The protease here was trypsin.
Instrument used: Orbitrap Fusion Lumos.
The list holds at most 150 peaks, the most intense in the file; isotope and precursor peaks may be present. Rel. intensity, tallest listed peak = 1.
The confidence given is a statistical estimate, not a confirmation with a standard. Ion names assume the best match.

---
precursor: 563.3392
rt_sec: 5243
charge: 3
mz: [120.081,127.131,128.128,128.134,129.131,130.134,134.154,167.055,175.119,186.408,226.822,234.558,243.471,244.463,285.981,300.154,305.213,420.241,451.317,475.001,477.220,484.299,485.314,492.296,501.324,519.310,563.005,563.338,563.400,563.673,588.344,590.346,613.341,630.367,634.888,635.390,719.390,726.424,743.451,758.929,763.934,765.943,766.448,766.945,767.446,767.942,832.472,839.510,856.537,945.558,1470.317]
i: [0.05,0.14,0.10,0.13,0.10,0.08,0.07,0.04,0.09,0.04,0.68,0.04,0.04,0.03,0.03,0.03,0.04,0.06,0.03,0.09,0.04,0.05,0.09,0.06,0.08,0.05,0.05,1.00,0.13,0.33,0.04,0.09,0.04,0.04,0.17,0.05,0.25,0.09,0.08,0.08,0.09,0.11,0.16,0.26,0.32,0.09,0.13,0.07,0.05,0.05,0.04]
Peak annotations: 127.131 reporter ion, 128.128 reporter ion, 128.134 reporter ion, 129.131 reporter ion, 130.134 reporter ion, 134.154 reporter ion, 175.119 y1, 300.154 internal VAE, 305.213 tag ion, 420.241 b1, 484.299 y4-17, 485.314 y8(2+), 501.324 y4, 519.310 b2, 563.338 p(3+), 563.673 p(3+) isotope, 590.346 b3, 613.341 y5-17, 630.367 y5, 634.888 y11(2+), 635.390 y11(2+) isotope, 719.390 b4, 726.424 y6-17, 743.451 y6, 832.472 b5, 839.510 y7-17, 856.537 y7, 945.558 b6
Match: [TMTpro]-DVAEILLEGLRR - 99%
Modified residues: a TMTpro tag on the N-terminus
Formula: C68[13C]7H131N19[15N]2O22
Theoretical neutral mass: 1686.9953 Da
Precursor error: +0.3 ppm
Share of listed intensity explained: 58%
Bond coverage: 9 of 11